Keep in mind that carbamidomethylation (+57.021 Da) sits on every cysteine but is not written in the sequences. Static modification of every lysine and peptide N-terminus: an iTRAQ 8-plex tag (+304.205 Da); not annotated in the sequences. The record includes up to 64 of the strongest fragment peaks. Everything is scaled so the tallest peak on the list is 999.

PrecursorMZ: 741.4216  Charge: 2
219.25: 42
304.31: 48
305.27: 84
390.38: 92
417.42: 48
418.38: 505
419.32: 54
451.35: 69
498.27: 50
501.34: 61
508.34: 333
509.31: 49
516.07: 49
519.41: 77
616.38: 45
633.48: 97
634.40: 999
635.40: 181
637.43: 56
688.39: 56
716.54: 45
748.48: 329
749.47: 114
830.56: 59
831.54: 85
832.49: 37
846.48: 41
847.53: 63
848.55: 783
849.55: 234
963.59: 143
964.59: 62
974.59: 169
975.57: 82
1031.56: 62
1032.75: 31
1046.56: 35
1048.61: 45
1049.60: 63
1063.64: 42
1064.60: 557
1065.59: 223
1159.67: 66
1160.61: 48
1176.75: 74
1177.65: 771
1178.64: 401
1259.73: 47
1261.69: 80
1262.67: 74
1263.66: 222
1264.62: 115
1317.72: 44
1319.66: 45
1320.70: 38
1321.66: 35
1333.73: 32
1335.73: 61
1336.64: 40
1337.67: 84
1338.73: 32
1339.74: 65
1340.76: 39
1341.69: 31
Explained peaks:
* 451.35 = y1
* 508.34 = y2
* 637.43 = y3
* 848.55 = y5
* 963.59 = y6
* 1064.60 = y7
* 418.38 = b1
* 519.41 = b2
* 634.40 = b3
* 748.48 = b4
* 974.59 = b6
* 1031.56 = b7
* 716.54 = y4-18
* 830.56 = y5-18
* 831.54 = y5-17
* 1046.56 = y7-18
* 501.34 = b2-18
* 616.38 = b3-18
* 390.38 = a1
* 419.32 = b1 iso1
* 509.31 = y2 iso1
* 635.40 = b3 iso1
* 749.47 = b4 iso1
* 832.49 = y5-17 iso1
* 849.55 = y5 iso1
* 964.59 = y6 iso1
* 975.57 = b6 iso1
* 1032.75 = b7 iso1
* 1065.59 = y7 iso1
Best hit: ITDNPEGK (prob. 99%)
Mods: only the fixed ones | Theoretical neutral mass: 1480.8347 Da | Mass error: -4.1 ppm | Intensity explained: 64% | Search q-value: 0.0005

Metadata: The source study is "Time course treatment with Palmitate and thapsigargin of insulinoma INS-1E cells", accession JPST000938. Species sampled: Rattus rattus. Sample details: material: INS-1E insulinoma cells; strain: INS-1E. The digest was prepared with trypsin. Setup: LTQ Orbitrap Velos, CID. Fragments were measured at unit resolution, so match them within 0.5 m/z.